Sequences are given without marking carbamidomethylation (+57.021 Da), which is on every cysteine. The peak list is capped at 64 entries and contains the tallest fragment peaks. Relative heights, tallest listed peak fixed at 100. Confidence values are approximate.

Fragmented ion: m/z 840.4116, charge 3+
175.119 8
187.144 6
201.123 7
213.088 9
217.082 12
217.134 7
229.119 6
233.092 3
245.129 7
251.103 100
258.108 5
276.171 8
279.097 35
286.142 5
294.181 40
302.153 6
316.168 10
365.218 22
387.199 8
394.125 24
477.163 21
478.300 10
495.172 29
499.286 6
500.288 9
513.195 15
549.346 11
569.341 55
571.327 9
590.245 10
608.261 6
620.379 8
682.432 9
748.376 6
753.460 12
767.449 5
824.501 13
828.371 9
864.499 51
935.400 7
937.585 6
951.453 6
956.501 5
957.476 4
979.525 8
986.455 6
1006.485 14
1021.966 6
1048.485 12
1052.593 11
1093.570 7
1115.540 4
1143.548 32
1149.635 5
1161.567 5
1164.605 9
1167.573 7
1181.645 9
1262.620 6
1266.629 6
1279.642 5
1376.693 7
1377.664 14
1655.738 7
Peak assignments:
294.181,y2
365.218,y3
478.300,y4
549.346,y5
620.379,y6
767.449,y7
864.499,y8
979.525,y9
1093.570,y10
1164.605,y11
1279.642,y12
1376.693,y13
956.501,y17^2
279.097,b2
394.125,b3
495.172,b4
608.261,b5
1006.485,b8
1143.548,b9
1655.738,b14
828.371,b14^2
276.171,y2-H2O
1262.620,y12-NH3
748.376,y14-H2O^2
477.163,b4-H2O
590.245,b5-H2O
251.103,a2
213.088,int PD
217.082,int DT
217.134,int PF-CO
245.129,int PF
316.168,int PFA
500.288,int PFAAL
513.195,int PDAND
571.327,int PFAALA
Sequence: DYDTIIERHPDANDPFAALAFK
Confidence in the match: 0.99
Modified residues: none
Monoisotopic mass: 2518.2129 Da
Mass error: +0.0 ppm
Share of listed intensity explained: 69%
Cleavages seen: 17 of 21
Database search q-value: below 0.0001
Source protein: Elongation factor G (fusA, A0A4Y4B0X9)
Measured neutral mass: 2518.213 Da
Residues the ladder does not order: D1-Y2, I6-R8, F21-K22

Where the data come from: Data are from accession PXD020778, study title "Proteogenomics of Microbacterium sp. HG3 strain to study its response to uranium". The biological material was derived from Microbacterium sp. The sample: strain: HG3. Peptides were produced with trypsin as the protease. The experiment used Q Exactive HF as its mass spectrometer.